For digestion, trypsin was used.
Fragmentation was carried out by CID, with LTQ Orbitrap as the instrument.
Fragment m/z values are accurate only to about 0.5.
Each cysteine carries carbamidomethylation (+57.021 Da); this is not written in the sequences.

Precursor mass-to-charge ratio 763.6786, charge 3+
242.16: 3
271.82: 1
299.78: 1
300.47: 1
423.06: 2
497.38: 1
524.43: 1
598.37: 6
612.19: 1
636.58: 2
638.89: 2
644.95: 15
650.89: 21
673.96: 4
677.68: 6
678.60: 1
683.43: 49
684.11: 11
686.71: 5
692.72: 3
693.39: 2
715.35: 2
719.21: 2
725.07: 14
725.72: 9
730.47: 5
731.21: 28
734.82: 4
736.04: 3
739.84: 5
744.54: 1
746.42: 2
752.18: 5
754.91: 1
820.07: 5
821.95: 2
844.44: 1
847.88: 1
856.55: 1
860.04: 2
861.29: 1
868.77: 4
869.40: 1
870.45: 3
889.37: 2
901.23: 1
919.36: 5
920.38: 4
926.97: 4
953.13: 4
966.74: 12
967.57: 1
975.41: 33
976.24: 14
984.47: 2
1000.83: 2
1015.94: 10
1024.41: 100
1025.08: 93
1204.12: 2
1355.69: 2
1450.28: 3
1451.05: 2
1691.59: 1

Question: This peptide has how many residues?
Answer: 19 residues long.

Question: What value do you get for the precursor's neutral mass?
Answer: 2288.014 Da. Working: subtract the proton mass 1.00728 from the m/z, then multiply by 3.

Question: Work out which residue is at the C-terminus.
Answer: Arginine (R)

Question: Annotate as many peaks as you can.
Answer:
y5 598.37
y11 1355.69
y14(2+) +S[Phospho]VD 868.77
y15(2+) +T 919.36
y17(2+) +PL 1024.41
y17(3+) 683.43
b2 +LQ 242.16
y12-98(2+) 686.71
y14-98(2+) 820.07
y14-18(2+) 860.04
y15-98(2+) 870.45
y16-98(2+) 926.97
y16-18(2+) 966.74
y16-18(3+) 644.95
y18-98(3+) 693.39
y17-98(3+) or y16(3+) 650.89
prec-98(3+) 731.21

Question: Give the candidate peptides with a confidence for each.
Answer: LQPLTS[Phospho]VDS[Phospho]DNDFVTPKPR [0.95]

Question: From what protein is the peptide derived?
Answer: Condensin complex subunit 1 (Ncapd2, Q8K2Z4), residues 1315 to 1333.